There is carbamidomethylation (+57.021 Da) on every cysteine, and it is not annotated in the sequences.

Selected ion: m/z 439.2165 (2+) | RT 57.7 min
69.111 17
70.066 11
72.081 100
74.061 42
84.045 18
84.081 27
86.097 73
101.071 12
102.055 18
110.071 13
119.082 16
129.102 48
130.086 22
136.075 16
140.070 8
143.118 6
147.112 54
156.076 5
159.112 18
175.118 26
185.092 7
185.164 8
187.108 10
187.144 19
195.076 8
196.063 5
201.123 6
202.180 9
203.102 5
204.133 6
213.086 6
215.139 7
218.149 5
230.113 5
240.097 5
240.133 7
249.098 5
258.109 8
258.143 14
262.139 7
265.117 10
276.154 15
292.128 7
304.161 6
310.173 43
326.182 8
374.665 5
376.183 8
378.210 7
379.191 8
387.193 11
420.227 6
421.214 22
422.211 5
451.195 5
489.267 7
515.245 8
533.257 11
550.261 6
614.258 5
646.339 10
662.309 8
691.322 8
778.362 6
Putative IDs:
1. VSSDLNDK (99%)
Elemental formula: C35H60N10O16
Theoretical neutral mass: 876.4189 Da
Share of listed intensity explained: 41%
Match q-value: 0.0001
Annotated peaks: 147.11 = y_1; 262.14 = y_2; 376.18 = y_3; 489.27 = y_4; 691.32 = y_6; 778.36 = y_7; 187.11 = b_2; 129.10 = y_1-H2O; 130.09 = y_1-NH3; 159.11 = a_2; 72.08 = imm(V); 84.08 = imm(K-NH3); 86.10 = imm(L/I)

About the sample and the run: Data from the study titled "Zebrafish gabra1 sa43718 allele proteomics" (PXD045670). Taxonomy: Danio rerio. The sample: material: whole brain homogenate. The protein sample was treated with trypsin for digestion. What were the spectra measured on? Q Exactive.